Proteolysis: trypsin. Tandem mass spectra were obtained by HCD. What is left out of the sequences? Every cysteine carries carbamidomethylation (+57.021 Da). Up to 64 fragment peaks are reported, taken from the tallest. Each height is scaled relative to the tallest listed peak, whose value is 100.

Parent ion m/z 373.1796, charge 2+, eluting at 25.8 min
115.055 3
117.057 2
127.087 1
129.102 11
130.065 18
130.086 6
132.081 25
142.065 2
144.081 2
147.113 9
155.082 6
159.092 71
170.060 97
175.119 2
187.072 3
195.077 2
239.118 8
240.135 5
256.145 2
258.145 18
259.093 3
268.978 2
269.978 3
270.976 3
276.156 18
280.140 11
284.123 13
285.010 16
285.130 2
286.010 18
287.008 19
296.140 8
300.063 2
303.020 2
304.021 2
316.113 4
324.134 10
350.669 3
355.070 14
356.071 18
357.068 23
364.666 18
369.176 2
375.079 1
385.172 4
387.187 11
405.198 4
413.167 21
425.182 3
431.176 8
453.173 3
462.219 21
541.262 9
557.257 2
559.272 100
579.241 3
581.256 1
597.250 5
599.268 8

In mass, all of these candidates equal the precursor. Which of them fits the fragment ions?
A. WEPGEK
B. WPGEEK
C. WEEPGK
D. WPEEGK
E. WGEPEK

Candidate B: WPGEEK. b and y ion matches: 4 for A, 6 for B, 3 for C, 4 for D and 4 for E.

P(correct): 0.99
Interpreted peaks: 127.087 PG-CO internal, 129.102 y1-H2O, 130.086 y1-NH3, 147.113 y1, 155.082 PG internal, 159.092 immonium W, 187.072 GE internal, 256.145 a2, 258.145 y2-H2O, 259.093 EE internal, 276.156 y2, 280.140 y5++, 284.123 PGE internal, 316.113 GEE internal, 364.666 precursor-NH3++, 387.187 y3-H2O, 405.198 y3, 413.167 PGEE internal, 462.219 y4, 541.262 y5-H2O, 559.272 y5